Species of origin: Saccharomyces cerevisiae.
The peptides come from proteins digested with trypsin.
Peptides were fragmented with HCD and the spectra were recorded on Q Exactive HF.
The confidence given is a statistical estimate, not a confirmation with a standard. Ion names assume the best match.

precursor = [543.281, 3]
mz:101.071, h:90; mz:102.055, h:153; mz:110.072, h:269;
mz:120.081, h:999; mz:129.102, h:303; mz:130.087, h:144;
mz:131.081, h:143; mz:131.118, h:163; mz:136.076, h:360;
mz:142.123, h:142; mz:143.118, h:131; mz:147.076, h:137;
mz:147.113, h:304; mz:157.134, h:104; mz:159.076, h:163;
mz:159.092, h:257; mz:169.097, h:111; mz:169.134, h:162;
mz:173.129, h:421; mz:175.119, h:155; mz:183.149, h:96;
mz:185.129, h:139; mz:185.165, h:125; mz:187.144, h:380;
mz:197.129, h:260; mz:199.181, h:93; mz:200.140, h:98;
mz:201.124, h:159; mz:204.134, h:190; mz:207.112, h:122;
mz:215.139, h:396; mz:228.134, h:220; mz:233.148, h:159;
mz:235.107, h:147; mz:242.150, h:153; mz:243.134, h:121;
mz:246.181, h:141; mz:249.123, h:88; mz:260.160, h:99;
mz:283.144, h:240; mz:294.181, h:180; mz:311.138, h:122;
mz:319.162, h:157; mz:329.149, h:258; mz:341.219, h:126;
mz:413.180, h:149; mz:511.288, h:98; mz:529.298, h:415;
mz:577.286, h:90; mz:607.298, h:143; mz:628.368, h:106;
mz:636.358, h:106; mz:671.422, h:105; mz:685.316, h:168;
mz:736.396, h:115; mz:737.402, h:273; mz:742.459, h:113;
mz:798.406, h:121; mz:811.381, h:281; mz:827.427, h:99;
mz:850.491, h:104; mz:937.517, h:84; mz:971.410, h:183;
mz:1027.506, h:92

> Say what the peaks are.
102.055: Imm-E
110.072: Imm-H
129.102: y1-18
130.087: y1-17
147.113: y1
159.092: Imm-W
187.144: a2
197.129: b2-18
215.139: b2
246.181: y2
577.286: y5
607.298: y10^2+
827.427: y7
1027.506: y9

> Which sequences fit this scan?
LTTVWAEHLSDEVK - 0.99

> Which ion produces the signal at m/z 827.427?
That's y7 at m/z 827.427, in other words the last 7 residues (HLSDEVK), charge 1+.

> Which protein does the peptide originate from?
Large ribosomal subunit protein uL3 (RPL3, P14126), residues 102 to 115.